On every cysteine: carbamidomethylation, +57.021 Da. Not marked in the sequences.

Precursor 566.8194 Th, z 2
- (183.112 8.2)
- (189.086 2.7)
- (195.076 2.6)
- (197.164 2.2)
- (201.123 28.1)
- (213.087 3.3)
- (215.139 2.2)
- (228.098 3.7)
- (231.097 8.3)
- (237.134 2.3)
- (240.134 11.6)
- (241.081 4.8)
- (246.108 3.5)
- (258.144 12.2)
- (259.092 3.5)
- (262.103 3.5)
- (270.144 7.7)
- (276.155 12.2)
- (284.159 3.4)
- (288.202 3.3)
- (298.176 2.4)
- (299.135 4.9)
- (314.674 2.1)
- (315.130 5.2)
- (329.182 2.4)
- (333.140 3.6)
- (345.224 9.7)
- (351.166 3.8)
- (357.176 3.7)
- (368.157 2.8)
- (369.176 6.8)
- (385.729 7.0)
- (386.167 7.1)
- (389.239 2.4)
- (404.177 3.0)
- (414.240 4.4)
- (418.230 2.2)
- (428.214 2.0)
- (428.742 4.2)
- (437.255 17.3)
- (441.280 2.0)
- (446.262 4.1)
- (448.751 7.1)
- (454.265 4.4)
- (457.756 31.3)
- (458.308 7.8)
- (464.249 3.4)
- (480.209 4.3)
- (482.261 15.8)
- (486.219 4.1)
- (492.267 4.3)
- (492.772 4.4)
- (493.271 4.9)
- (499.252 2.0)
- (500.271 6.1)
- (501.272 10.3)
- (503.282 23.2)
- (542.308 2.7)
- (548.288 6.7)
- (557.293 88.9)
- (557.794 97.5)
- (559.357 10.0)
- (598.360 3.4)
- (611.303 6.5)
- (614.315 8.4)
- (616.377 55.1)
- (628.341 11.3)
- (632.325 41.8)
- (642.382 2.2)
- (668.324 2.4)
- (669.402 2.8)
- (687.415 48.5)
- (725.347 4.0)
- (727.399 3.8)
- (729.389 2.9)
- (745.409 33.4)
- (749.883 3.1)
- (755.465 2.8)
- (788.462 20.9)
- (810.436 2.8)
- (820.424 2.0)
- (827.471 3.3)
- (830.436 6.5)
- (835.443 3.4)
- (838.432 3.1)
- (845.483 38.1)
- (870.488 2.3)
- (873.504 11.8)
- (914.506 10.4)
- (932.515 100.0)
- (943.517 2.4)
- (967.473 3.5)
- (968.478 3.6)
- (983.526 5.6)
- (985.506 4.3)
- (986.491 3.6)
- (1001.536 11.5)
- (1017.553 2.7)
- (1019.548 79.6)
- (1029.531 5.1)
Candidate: ISSGTAGTLGLR (prob. 0.99)
Formula: C47H85N15O17; Calculated monoisotopic mass: 1131.6248 Da; Precursor error: -0.5 ppm; Bond coverage: 10 of 11; Order taken from the database: L11-R12
Interpreted peaks:
- 183.112: b2-18
- 201.123: b2
- 215.139: internal TL
- 228.098: internal SGT-18
- 246.108: internal SGT
- 270.144: b3-18
- 288.202: y2
- 329.182: internal GTLG
- 333.140: internal SSGT
- 345.224: y3
- 385.729: y8-18^2+
- 414.240: y9-18^2+
- 428.214: b5-18
- 441.280: y4-17
- 457.756: y10-18^2+
- 458.308: y4
- 499.252: b6-18
- 501.272: y11-18^2+
- 559.357: y5
- 616.377: y6
- 669.402: y7-18
- 687.415: y7
- 788.462: y8
- 827.471: y9-18
- 845.483: y9
- 914.506: y10-18
- 932.515: y10
- 1001.536: y11-18
- 1019.548: y11

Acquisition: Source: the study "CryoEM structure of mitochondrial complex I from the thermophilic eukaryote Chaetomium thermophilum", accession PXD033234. Taxon: Thermochaetoides thermophila. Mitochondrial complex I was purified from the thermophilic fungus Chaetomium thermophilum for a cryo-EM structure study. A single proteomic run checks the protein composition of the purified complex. The sample: material: purified mitochondrial complex I. Digestion of the proteins employed trypsin. The measurements used Orbitrap Fusion Lumos as the mass spectrometer and HCD for fragmentation.